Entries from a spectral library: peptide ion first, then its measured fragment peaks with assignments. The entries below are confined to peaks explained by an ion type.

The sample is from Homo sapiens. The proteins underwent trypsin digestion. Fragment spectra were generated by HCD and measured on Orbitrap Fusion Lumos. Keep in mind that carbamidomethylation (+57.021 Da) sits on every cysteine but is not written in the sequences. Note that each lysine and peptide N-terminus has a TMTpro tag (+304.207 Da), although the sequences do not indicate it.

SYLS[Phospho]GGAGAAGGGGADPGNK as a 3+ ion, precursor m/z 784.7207
155.081 26 int. PG
186.087 23 int. GGA
243.108 35 int. GGAG
244.092 27 int. GAD
269.124 32 int. PGN
270.107 21 int. DPG
301.113 43 int. GGAD
305.214 67 intact tag
351.708 54 y4-NH3²⁺
360.221 456 y4²⁺
392.246 46 b1
409.221 30 y5-NH3²⁺
417.735 64 y5²⁺
451.319 165 y1
555.309 65 b2
565.362 95 y2
622.383 160 y3
668.393 58 b3
701.424 21 y4-H2O
702.409 39 y4-NH3
719.436 999 y4
737.414 55 b4-H3PO4
794.435 44 b5-H3PO4
834.462 165 y5
851.456 70 b6-H3PO4
905.497 32 y6
922.493 135 b7-H3PO4
949.433 42 b6
962.517 36 y7
979.513 115 b8-H3PO4
1019.541 42 y8
1020.468 48 b7
1050.551 229 b9-H3PO4
1076.563 46 y9
1077.492 34 b8
1120.528 18 a9
1121.588 202 b10-H3PO4
1133.583 130 y10
1148.527 54 b9
1178.609 75 b11-H3PO4
1204.620 30 y11
1219.565 42 b10
1235.630 38 b12-H3PO4
1292.652 20 b13-H3PO4
1349.675 19 b14-H3PO4
1420.711 29 b15-H3PO4
1535.735 115 b16-H3PO4
1633.715 21 b16
Estimated confidence: 99%

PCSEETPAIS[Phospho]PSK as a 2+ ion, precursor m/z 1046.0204
305.214 45 intact tag
451.319 68 y1
538.351 22 y2
562.297 34 b2
635.404 223 y3
649.329 29 b3
704.425 53 y4-H3PO4
750.376 15 a4
778.371 60 b4
802.401 13 y4
817.509 64 y5-H3PO4
879.418 18 a5
888.545 18 y6-H3PO4
907.414 140 b5
980.466 35 a6
985.598 249 y7-H3PO4
990.450 32 b6-H2O
997.029 999 p-H3PO4²⁺
1008.461 260 b6
1037.013 18 p-H2O²⁺
1083.574 33 y7
1086.645 60 y8-H3PO4
1148.555 19 a8
1158.539 12 b8-H2O
1176.550 90 b8
1215.687 26 y9-H3PO4
1261.639 13 a9
1289.634 63 b9
1358.655 121 b10-H3PO4
1431.763 17 y11-H3PO4
1542.740 13 b12-H3PO4
Estimated confidence: 99%

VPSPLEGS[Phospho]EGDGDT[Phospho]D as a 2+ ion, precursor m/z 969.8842
173.055 14 int. GD
183.148 16 int. PL-CO
211.143 20 int. PL
217.081 139 y2-H3PO4
305.213 106 intact tag
332.108 153 y3-H3PO4
340.186 54 int. PLE
345.103 18 int. GDGD
376.287 194 a1
389.129 124 y4-H3PO4
395.228 20 int. PSPL
397.208 14 int. PLEG
404.282 999 b1
487.106 22 y4
501.335 19 b2
504.156 70 y5-H3PO4
524.270 40 int. PSPLE
560.372 35 a3
561.177 101 y6-H3PO4
570.356 62 b3-H2O
581.291 13 int. PSPLEG
588.366 321 b3
659.154 20 y6
770.507 67 a5
798.503 185 b5
899.549 30 a6
914.238 27 y9-H3PO4
927.544 287 b6
984.565 43 b7
1053.586 41 b8-H3PO4
1182.629 99 b9-H3PO4
1239.650 25 b10-H3PO4
1253.416 27 y12-H3PO4
1354.676 58 b11-H3PO4
1411.696 23 b12-H3PO4
1437.504 17 y14-H3PO4
1526.727 14 b13-H3PO4
Estimated confidence: 99%